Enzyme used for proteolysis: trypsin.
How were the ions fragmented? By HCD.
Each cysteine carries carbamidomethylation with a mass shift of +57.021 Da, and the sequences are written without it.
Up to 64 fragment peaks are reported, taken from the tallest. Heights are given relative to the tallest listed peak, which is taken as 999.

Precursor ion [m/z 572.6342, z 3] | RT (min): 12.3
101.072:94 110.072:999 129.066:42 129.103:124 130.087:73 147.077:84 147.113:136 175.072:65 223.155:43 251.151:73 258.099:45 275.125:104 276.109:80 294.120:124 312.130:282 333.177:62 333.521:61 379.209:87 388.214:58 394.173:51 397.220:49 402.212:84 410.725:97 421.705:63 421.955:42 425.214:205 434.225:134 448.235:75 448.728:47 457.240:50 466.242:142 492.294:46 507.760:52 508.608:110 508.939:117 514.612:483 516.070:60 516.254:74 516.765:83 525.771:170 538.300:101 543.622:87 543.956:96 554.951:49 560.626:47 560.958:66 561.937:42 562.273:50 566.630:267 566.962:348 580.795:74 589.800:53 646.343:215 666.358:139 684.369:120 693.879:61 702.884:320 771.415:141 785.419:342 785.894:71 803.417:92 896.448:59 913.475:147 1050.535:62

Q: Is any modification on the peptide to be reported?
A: No, none.

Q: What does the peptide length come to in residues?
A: It has 15 residues.

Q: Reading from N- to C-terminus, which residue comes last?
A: Lysine, i.e. K.

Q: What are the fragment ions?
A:
  101.072 immonium Q
  110.072 immonium H
  129.103 y1-H2O
  130.087 y1-NH3
  147.077 a2
  147.113 y1
  175.072 b2
  223.155 internal HL-CO
  251.151 internal HL
  294.120 b3-H2O
  312.130 b3
  333.177 y3
  379.209 internal IQH
  397.220 a4
  402.212 b7^2
  425.214 b4
  434.225 y4
  448.235 y8-H2O^2
  448.728 y8-NH3^2
  457.240 y8^2
  466.242 b8^2
  492.294 internal HLIQ
  507.760 b9-H2O^2
  514.612 y13^3
  516.765 b9^2
  525.771 y9^2
  538.300 b5
  543.622 y14^3
  543.956 y14^3 M+1
  566.630 parent-H2O^3
  566.962 parent-NH3^3
  580.795 y10-H2O^2
  589.800 y10^2
  646.343 y11^2
  666.358 b6
  684.369 y6
  693.879 y12-H2O^2
  702.884 y12^2
  771.415 y13^2
  785.419 y7
  803.417 b7
  896.448 y8-NH3
  913.475 y8
  1050.535 y9

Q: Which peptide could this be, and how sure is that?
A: SSHLIQHQTIHTGEK, 99%